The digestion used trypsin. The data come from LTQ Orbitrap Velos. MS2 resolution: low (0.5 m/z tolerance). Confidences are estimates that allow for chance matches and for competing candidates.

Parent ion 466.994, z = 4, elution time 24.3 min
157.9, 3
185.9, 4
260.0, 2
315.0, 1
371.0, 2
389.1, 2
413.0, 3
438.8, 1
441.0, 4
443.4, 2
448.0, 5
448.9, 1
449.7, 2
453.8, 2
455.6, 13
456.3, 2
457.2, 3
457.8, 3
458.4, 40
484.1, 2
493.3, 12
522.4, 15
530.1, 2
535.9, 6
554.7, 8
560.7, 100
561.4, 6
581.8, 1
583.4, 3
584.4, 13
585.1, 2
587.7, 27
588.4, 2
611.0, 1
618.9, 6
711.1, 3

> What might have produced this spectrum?
NADSLQASLRPHADELK
Posterior probability: 0.99

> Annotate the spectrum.
y15³⁺ = 560.7; y14³⁺ = 522.4; y12³⁺ = 455.6; y16³⁺ = 584.4; y13³⁺ or b14³⁺ = 493.3; y15-H2O³⁺ = 554.7; y11²⁺ = 618.9; y10²⁺ = 583.4; y2 = 260.0